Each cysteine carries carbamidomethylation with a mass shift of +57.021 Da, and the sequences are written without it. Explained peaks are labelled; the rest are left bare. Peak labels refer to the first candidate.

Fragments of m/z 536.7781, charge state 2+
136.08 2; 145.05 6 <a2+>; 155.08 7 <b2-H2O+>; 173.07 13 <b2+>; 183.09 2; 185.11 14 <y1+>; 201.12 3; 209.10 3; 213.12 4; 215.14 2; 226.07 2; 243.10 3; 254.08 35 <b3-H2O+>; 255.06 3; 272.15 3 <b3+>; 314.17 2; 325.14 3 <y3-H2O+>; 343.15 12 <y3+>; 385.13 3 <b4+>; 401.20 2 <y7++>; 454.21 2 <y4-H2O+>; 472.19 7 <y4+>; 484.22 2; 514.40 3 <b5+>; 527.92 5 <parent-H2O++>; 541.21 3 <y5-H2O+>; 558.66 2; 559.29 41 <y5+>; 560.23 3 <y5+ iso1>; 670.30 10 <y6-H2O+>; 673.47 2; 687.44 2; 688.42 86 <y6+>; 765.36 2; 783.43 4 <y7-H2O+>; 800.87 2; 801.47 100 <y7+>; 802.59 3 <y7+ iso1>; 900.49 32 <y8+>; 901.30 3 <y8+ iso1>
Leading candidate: ATVLESEGTR[Label:13C(6)15N(4)] (confidence 0.99)
Modifications: a heavy SILAC label on R10 | Precursor mass error: -1.8 ppm | Share of listed intensity explained: 91% | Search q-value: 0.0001 | Protein match: Stomatin-like protein 2, mitochondrial (STOML2, Q9UJZ1) | Residues: 202-211 | Neutral mass: 1071.542 Da | Residues whose order the peaks leave open: A1-T2, G8-T9

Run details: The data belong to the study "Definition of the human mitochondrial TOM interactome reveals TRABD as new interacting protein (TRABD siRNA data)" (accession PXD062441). Organism: Homo sapiens. Recorded for this sample: strain: HEK293 Flp-In T-REx; material: whole cell lysate; medium: SILAC DMEM high glucose with 10% dialyzed FBS; time: 72 h after siRNA transfection; silac mix: TRABD siRNA versus non-targeting siRNA. The protease here was trypsin. Tandem mass spectra were obtained on Orbitrap Ascend by means of HCD fragmentation. Fragments were measured at unit resolution, so match them within 0.5 m/z.